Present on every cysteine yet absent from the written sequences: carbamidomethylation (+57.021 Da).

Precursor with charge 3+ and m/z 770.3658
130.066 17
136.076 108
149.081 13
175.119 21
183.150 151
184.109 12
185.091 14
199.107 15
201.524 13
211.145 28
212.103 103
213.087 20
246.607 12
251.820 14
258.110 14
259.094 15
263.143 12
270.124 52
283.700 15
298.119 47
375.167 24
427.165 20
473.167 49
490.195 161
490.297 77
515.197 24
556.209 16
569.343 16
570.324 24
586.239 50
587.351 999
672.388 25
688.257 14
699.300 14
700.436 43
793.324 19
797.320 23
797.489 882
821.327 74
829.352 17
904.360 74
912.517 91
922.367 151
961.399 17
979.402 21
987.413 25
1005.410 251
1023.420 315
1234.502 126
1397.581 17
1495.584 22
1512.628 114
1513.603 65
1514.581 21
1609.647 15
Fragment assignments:
175.119 → y1 +R
490.297 → y4 +TLT
587.351 → y5 +P
700.436 → y6 +I
797.489 → y7 +P
912.517 → y8 +D
298.119 → b2 +(-17.03)-QW
427.165 → b3 +E
556.209 → b4 +E
821.327 → b6 +QH
922.367 → b7 +T
1023.420 → b8 +T
1234.502 → b10 +PN
1397.581 → b11 +Y
699.300 → b11++
1512.628 → b12 +D
1609.647 → b13 +P
569.343 → y5-H2O
570.324 → y5-NH3
904.360 → b7-H2O
1005.410 → b8-H2O
1495.584 → b12-NH3
270.124 → a2
793.324 → a6
183.150 → int PI-CO
184.109 → int PN-CO
185.091 → int DP-CO
199.107 → int TP
211.145 → int PI
212.103 → int PN
213.087 → int DP
258.110 → int EQ
259.094 → int EE
375.167 → int PNY
490.195 → int PNYD
136.076 → imm(Y)
Possible sequences: {"(-17.03)-QWEEQHTTPNYDPIPTLTR": "99%"}
Modified residues: cyclisation to pyroglutamate on the N-terminus | Chemical formula: C103H149N27O34 | Source protein: Protein mahjong isoform X1 (LOC113492348, A0A7E5VBG2)

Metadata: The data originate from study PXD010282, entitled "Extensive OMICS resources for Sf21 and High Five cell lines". Species listed for the study: Spodoptera frugiperda and Trichoplusia ni. Experimental condition: strain: High Five; material: cells; extract: tryptic peptides, high pH reversed-phase prefractionated; method: MaxQuant Andromeda peak list, HCD FTMS. Peptides were generated by digestion with trypsin. The software merged each recognised isotope cluster into one peak at charge 1.